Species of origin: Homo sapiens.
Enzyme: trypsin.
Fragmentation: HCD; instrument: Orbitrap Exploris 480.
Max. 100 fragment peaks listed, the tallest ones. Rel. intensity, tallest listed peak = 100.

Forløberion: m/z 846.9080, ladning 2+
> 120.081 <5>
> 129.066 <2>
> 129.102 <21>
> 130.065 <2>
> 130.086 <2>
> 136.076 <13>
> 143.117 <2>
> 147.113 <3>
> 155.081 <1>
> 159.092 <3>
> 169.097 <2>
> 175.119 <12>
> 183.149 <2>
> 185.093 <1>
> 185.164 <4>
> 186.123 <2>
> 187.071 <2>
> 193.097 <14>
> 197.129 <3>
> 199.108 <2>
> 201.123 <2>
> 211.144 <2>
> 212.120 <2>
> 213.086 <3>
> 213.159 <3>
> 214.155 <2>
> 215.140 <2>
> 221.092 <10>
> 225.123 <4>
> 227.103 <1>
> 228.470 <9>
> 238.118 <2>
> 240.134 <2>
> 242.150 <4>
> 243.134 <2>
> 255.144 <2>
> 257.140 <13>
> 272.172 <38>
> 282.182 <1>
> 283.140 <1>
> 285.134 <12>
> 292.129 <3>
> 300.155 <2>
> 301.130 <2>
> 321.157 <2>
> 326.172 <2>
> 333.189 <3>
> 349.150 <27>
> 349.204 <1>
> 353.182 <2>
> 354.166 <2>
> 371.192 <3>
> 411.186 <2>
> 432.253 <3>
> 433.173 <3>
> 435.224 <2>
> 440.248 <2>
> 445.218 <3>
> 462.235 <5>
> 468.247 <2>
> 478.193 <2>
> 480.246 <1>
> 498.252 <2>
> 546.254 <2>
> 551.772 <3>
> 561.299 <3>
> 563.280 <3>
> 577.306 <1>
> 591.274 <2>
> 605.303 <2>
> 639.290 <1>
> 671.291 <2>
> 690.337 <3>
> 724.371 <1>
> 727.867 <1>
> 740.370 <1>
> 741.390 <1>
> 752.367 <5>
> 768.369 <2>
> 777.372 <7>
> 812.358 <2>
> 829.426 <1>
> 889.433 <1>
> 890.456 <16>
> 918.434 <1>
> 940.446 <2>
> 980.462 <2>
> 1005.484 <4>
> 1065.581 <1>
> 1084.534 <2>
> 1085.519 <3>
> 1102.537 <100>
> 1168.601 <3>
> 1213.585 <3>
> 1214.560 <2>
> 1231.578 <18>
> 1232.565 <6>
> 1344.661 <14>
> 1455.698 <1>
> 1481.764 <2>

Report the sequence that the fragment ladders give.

The precursor at m/z 846.9080, charge 2+, has a neutral mass of 1691.801 Da.

y ions in order from the C-terminus, measured from water plus a proton (19.018):
y1 175.119: +156.101 = R
y3 333.189: +158.070 = tentatively A + S, or G + T, order unknown
y4 432.253: +99.064 = V
y5 561.299: +129.046 = E
y6 690.337: +129.038 = E
y7 777.372: +87.035 = S
y8 890.456: +113.084 = L/I
y9 1005.484: +115.028 = D
y10 1102.537: +97.053 = P
y11 1231.578: +129.041 = E
y12 1344.661: +113.083 = L/I
Difference between MH+ and the last y ion: 348.15 = a gap (residues unknown)

b ions, from the N-terminus, starting at a proton (1.007):
b2 221.092: +220.085 = tentatively G + Y, order unknown
b3 349.150: +128.058 = Q
b4 462.235: +113.085 = L/I
b5 591.274: +129.039 = E

Reading, N- to C-terminus: <220.085>QLEPDLSEEV<158.070>R (unresolved stretches are given as masses). L stands for leucine or isoleucine, which have the same mass.

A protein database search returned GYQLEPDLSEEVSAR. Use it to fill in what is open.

220.085 = GY (calculated 220.085)
158.070 = SA (calculated 158.069)
Peptide mass: 1691.800 Da (calculated).

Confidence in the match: 99%
Annotated peaks: 136.076 is Imm-Y, 175.119 is y1, 185.093 is int PD-CO, 193.097 is a2, 199.108 is int EP-CO, 201.123 is int LS, 213.086 is int PD, 214.155 is int QL-CO, 215.140 is int LE-CO, 221.092 is b2, 225.123 is int LE-H2O, 227.103 is int EP, 242.150 is int QL, 243.134 is int LE, 292.129 is int YQ, 321.157 is a3, 326.172 is int PDL, 333.189 is y3, 349.150 is b3, 353.182 is int QLE-H2O, 371.192 is int QLE, 432.253 is y4, 462.235 is b4, 468.247 is int QLEP, 551.772 is y10^2, 561.299 is y5, 563.280 is a5, 591.274 is b5, 671.291 is int PDLSEE, 690.337 is y6, 777.372 is y7, 890.456 is y8, 1005.484 is y9, 1084.534 is y10-H2O, 1085.519 is y10-NH3, 1102.537 is y10, 1214.560 is y11-NH3, 1231.578 is y11, 1344.661 is y12, 1455.698 is y13-NH3